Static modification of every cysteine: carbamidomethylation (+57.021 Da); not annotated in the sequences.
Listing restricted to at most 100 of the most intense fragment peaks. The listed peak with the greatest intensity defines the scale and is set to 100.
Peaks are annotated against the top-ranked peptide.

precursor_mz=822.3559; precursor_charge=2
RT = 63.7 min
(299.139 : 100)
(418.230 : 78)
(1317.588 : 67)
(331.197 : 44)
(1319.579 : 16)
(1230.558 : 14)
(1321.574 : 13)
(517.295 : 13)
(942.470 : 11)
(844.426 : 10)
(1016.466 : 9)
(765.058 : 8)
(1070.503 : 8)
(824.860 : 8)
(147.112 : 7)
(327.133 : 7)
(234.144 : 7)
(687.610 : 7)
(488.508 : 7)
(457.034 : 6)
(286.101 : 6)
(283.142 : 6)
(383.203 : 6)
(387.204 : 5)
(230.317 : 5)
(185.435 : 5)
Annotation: 147.112 = y1, 234.144 = y2, 331.197 = y3, 418.230 = y4, 517.295 = y5, 1070.503 = y9, 1230.558 = y10, 1317.588 = y11, 327.133 = b2, 299.139 = a2
Assignment: YYSCEYNFVSPSK
Assignment confidence: almost certain, 99%
Mods: only the fixed ones | Chemical formula: C75H102N16O24S | Share of listed intensity explained: 73% | Cleavages seen: 8 of 12 | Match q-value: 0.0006 | Peptide ends: one end was not made by the enzyme | Residues whose order the peaks leave open: E5-F8

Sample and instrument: Taxon: Homo sapiens. Recorded for this sample: material: kidney allograft glomeruli (laser-microdissected, FFPE). Proteolysis was carried out with trypsin. Data acquired on Q Exactive.